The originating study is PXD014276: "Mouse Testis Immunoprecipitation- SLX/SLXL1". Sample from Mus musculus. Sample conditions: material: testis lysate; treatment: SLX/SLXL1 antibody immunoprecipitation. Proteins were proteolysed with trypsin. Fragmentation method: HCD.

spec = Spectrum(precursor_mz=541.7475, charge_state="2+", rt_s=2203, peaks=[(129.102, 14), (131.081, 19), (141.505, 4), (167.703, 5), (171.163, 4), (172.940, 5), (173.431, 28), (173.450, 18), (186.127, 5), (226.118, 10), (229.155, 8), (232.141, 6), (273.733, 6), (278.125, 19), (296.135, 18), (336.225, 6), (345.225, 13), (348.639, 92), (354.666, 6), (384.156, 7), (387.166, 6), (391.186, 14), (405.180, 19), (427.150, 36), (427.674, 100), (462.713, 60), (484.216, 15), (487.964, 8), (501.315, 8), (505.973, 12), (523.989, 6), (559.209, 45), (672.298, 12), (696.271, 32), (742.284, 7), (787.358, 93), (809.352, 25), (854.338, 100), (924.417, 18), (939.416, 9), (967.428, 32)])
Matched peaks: a(2) at 131.08; y(2) at 229.16; b(3)-18 at 278.13; b(3) at 296.14; b(8)^2+ at 427.67; y(8)^2+ at 462.71; b(9)^2+ at 484.22; y(7) at 787.36; b(8) at 854.34; y(8) at 924.42; b(9) at 967.43
Best candidate: SAHGDRDDLP, 90%
Calculated monoisotopic mass: 1081.4789 Da
Matched intensity: 51%
Bond coverage: 4 of 9
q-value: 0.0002
Order taken from the database: S1-A2, G4-D8